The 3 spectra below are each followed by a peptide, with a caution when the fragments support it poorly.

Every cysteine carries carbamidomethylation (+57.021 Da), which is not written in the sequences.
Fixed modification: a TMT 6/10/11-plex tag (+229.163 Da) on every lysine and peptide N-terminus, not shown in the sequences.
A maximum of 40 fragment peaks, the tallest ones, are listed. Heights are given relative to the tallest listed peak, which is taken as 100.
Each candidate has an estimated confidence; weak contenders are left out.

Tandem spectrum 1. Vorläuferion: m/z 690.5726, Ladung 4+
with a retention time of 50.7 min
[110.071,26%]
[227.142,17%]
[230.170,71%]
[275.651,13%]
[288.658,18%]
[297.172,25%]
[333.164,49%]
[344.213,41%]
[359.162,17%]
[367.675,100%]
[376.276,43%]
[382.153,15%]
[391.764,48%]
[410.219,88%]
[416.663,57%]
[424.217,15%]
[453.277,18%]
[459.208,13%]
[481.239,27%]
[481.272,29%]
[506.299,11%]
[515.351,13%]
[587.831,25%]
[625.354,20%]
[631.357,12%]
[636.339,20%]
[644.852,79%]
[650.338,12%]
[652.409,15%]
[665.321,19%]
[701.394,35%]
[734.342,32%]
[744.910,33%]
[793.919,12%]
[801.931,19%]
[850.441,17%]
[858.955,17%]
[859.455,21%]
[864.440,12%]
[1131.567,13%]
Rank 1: NHS[Phospho]DS[Phospho]INNSINYNDIHRK (high, 99%)
Formula: C104[13C]8H179N33[15N]2O42P2
Error: -0.7 ppm
Cleavages seen: 12 of 17
Protein: Ubiquitin carboxyl-terminal hydrolase 1, putative (PF3D7_0104300, Q8I296)
Organism: Plasmodium falciparum
Precursor neutral mass: 2758.261 Da
Fragment assignments:
[110.071,26%] (immonium H)
[227.142,17%] (?)
[230.170,71%] (tag ion)
[275.651,13%] (b3-H3PO4 2+)
[288.658,18%] (?)
[297.172,25%] (?)
[333.164,49%] (b4-H3PO4 2+)
[344.213,41%] (b1)
[359.162,17%] (?)
[367.675,100%] (?)
[376.276,43%] (y1)
[382.153,15%] (b4 2+)
[391.764,48%] (y4 2+)
[410.219,88%] (?)
[416.663,57%] (b5-H3PO4 2+)
[424.217,15%] (?)
[453.277,18%] (a2)
[459.208,13%] (?)
[481.239,27%] (?)
[481.272,29%] (b2)
[506.299,11%] (y6 2+)
[515.351,13%] (y2-NH3)
[587.831,25%] (y7 2+)
[625.354,20%] (?)
[631.357,12%] (?)
[636.339,20%] (y8-NH3 2+)
[644.852,79%] (y8 2+)
[650.338,12%] (?)
[652.409,15%] (y3-NH3)
[665.321,19%] (b4-H3PO4)
[701.394,35%] (y9 2+)
[734.342,32%] (?)
[744.910,33%] (y10 2+)
[793.919,12%] (?)
[801.931,19%] (y11 2+)
[850.441,17%] (y12-NH3 2+)
[858.955,17%] (y12 2+)
[859.455,21%] (y12 2+ iso1)
[864.440,12%] (?)
[1131.567,13%] (?)

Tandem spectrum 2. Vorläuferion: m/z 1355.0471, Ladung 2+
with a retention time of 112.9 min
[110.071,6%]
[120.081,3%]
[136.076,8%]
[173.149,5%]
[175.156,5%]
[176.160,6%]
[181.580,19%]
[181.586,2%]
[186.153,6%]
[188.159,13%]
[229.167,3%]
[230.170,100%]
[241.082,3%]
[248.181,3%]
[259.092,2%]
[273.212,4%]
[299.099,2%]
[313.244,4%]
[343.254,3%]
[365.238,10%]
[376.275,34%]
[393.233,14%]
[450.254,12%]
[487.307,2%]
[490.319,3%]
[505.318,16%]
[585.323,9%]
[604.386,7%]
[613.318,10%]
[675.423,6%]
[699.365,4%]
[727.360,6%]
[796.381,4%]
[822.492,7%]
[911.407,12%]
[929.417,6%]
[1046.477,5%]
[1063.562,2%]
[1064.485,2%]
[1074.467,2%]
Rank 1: YGYNS[Phospho]DYM[Oxidation]NDS[Phospho]GDFAVEK (medium, 75%); alternatively YGYNSDY[Phospho]M[Oxidation]NDS[Phospho]GDFAVEK (very low, 20%)
These differ only in where the modification sits.
Protein: Ubiquitin carboxyl-terminal hydrolase 1, putative (PF3D7_0104300, Q8I296)
Organism: Plasmodium falciparum
Precursor neutral mass: 2708.080 Da
Fragment assignments, assuming the first:
[110.071,6%] (?)
[120.081,3%] (immonium F)
[136.076,8%] (immonium Y)
[173.149,5%] (?)
[175.156,5%] (?)
[176.160,6%] (?)
[181.580,19%] (?)
[181.586,2%] (?)
[186.153,6%] (?)
[188.159,13%] (?)
[229.167,3%] (?)
[230.170,100%] (tag ion)
[241.082,3%] (?)
[248.181,3%] (?)
[259.092,2%] (?)
[273.212,4%] (?)
[299.099,2%] (?)
[313.244,4%] (?)
[343.254,3%] (?)
[365.238,10%] (a1)
[376.275,34%] (y1)
[393.233,14%] (b1)
[450.254,12%] (b2)
[487.307,2%] (y2-H2O)
[490.319,3%] (?)
[505.318,16%] (y2)
[585.323,9%] (a3)
[604.386,7%] (y3)
[613.318,10%] (b3)
[675.423,6%] (y4)
[699.365,4%] (a4)
[727.360,6%] (b4)
[796.381,4%] (b5-H3PO4)
[822.492,7%] (y5)
[911.407,12%] (b6-H3PO4)
[929.417,6%] (?)
[1046.477,5%] (?)
[1063.562,2%] (y8-H3PO4)
[1064.485,2%] (?)
[1074.467,2%] (b7-H3PO4)

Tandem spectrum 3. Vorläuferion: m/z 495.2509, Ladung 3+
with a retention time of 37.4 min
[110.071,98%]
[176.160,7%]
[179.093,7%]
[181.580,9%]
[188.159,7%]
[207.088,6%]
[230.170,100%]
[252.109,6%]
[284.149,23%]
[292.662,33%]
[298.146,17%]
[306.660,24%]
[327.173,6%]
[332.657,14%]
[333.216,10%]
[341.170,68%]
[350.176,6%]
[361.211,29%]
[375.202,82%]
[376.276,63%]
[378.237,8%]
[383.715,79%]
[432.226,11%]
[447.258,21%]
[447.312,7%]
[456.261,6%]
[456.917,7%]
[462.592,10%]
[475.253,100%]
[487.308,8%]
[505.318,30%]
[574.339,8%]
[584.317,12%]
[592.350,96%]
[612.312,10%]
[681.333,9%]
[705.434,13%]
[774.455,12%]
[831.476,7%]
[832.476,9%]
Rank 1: MNHS[Phospho]ISEK (high, 99%)
Formula: C54[13C]8H105N14[15N]2O21PS
Error: +0.1 ppm
Cleavages seen: 7 of 7
Protein: Ubiquitin carboxyl-terminal hydrolase 1, putative (PF3D7_0104300, Q8I296)
Organism: Plasmodium falciparum
Precursor neutral mass: 1482.731 Da
Fragment assignments:
[110.071,98%] (immonium H)
[176.160,7%] (?)
[179.093,7%] (?)
[181.580,9%] (?)
[188.159,7%] (?)
[207.088,6%] (?)
[230.170,100%] (tag ion)
[252.109,6%] (internal NH)
[284.149,23%] (?)
[292.662,33%] (?)
[298.146,17%] (b3-NH3 2+)
[306.660,24%] (b3 2+)
[327.173,6%] (?)
[332.657,14%] (?)
[333.216,10%] (a1)
[341.170,68%] (b4-H3PO4 2+)
[350.176,6%] (?)
[361.211,29%] (b1)
[375.202,82%] (?)
[376.276,63%] (y1)
[378.237,8%] (?)
[383.715,79%] (?)
[432.226,11%] (?)
[447.258,21%] (a2)
[447.312,7%] (?)
[456.261,6%] (y6-H3PO4 2+)
[456.917,7%] (?)
[462.592,10%] (p-H3PO4 3+)
[475.253,100%] (b2)
[487.308,8%] (y2-H2O)
[505.318,30%] (y2)
[574.339,8%] (y3-H2O)
[584.317,12%] (a3)
[592.350,96%] (y3)
[612.312,10%] (b3)
[681.333,9%] (b4-H3PO4)
[705.434,13%] (y4)
[774.455,12%] (y5-H3PO4)
[831.476,7%] (?)
[832.476,9%] (?)

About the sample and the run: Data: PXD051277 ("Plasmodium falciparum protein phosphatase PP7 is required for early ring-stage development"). Derived from Plasmodium falciparum 3D7. Sample conditions: strain: 3D7 DiCre PP7-HA:loxP; material: schizonts (saponin-lysed parasite pellet); medium: RPMI 1640 with Albumax II in human erythrocytes; extract: SMOAC phosphopeptide enrichment, basic reversed-phase fractionation; tmt channels: vehicle (DMSO) vs rapamycin-induced PP7 disruption, 5 each; fraction: fraction 4. Digestion was done with trypsin. The peptide ions were fragmented by HCD; the mass spectrometer was Orbitrap Eclipse.